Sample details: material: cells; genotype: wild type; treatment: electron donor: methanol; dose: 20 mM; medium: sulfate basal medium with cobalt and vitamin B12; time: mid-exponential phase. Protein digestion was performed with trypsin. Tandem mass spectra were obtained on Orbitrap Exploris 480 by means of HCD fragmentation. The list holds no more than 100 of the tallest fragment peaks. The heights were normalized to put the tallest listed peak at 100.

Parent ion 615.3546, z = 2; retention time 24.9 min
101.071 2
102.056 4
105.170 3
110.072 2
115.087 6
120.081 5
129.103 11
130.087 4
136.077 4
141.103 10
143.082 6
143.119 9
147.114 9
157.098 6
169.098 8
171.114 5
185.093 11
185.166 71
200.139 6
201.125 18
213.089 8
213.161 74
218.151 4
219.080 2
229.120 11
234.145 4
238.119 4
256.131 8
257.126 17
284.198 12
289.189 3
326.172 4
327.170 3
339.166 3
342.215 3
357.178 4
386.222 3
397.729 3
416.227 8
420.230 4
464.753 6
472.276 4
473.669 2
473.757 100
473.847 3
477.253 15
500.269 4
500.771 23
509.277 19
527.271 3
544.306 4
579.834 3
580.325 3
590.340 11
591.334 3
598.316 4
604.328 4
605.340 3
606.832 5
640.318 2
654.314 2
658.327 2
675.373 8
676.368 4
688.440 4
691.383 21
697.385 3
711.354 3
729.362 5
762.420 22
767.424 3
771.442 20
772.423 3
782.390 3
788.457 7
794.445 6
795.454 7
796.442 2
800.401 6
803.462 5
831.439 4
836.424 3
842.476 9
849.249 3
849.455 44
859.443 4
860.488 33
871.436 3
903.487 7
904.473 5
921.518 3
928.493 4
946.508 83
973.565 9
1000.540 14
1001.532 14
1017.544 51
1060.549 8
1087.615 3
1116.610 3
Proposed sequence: LVAPSATLGMAAK
Confidence: secure
Modifications: none
Molecular formula: C54H96N14O16S
Theoretical neutral mass: 1228.6849 Da
Precursor mass error: +7.9 ppm
Matched intensity: 66%
Backbone bonds with an ion: 12 of 12
Source protein: Aminotransferase (C3Y92_19775, A0A4P6HQE7)
Location: 9-21
Precursor neutral mass: 1228.695 Da
Residues whose order the peaks leave open: none
Peak identities: y10^2+ (473.76); y10 (946.51); b2 (213.16); a2 (185.17); y11 (1017.54); y9 (849.46); y8 (762.42); y7 (691.38); y11^2+ (509.28); y2-NH3 (201.13); y5 (477.25); b3 (284.20); internal-PS (185.09); y6 (590.34); y1-H2O (129.10); internal-AP-CO (141.10); internal-VA-CO (143.12); y1 (147.11); internal-APS (256.13); y9-H2O^2+ (416.23); internal-AP (169.10); y10-H2O^2+ (464.75); y2-H2O (200.14); internal-AA (143.08); internal-AA-CO (115.09); internal-PS-CO (157.10); internal-VA (171.11); y1-NH3 (130.09); y2 (218.15); y4 (420.23); internal-APS-H2O (238.12); y9-H2O (831.44); y11-H2O^2+ (500.27); y10-H2O (928.49); internal-PSAT (357.18); y12 (1116.61); internal-APSA (327.17); y3 (289.19)
Probably mixed in: VEPDLAEQLSK (2+), giving b2 (229.12); y2 (234.15); b3 (326.17); y6 (675.37); y7 (788.46); y8 (903.49); y9 (1000.54)